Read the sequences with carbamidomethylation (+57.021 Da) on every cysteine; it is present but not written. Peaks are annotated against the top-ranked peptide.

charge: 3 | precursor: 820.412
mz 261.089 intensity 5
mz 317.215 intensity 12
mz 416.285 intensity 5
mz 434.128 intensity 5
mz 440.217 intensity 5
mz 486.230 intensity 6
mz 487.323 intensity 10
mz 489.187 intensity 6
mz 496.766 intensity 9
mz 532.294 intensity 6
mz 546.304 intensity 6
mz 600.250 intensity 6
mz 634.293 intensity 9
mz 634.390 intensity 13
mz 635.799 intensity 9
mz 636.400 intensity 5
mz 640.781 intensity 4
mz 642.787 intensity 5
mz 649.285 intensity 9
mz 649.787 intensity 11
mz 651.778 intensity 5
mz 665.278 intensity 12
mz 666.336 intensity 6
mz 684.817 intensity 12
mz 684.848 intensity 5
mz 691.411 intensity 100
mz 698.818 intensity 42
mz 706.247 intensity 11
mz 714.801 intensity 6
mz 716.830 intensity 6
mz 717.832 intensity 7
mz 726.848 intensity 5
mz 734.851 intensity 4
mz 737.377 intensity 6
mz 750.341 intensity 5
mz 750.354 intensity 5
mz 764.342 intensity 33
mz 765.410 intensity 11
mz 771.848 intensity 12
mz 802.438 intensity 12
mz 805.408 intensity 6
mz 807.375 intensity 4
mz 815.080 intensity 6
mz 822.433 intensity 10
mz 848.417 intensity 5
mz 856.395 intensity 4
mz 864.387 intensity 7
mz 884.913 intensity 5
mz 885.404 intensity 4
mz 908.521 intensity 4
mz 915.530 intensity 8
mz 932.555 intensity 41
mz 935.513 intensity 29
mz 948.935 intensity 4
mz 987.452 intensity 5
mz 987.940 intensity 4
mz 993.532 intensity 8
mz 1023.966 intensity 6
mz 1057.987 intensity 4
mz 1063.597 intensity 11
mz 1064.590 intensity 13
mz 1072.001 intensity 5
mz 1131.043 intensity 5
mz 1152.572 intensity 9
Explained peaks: 261.089 internal EM, 317.215 y(3), 416.285 y(4), 487.323 y(5), 496.766 b(10)^2, 532.294 y(10)^2, 634.293 b(12)^2, 634.390 y(6), 691.411 y(7), 698.818 b(13)^2, 764.342 b(14)^2, 765.410 b(7), 802.438 y(8)-NH3, 805.408 b(8)-NH3, 822.433 b(8), 884.913 b(16)^2, 915.530 y(9)-NH3, 932.555 y(9), 935.513 b(9), 1063.597 y(10), 1064.590 y(10)+i, 1072.001 b(20)^2, 1131.043 y(21)^2, 1152.572 b(11)
Shortlist:
1) VVGIHMQGLGCDEMLQGFAVAVK (0.99)
Elemental formula: C107H175N29O31S3 | Matched intensity: 62% | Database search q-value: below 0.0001 | Organism: Homo sapiens | Order not shown by the fragments: G3-Q7, L15-Q16, A21-K23

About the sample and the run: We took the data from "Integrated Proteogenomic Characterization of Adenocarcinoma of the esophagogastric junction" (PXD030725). The sample derives from Homo sapiens. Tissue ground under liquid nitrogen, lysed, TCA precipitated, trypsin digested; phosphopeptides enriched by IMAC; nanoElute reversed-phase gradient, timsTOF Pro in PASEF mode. Sample details: material: esophagogastric junction tissue. The proteins had been digested by trypsin.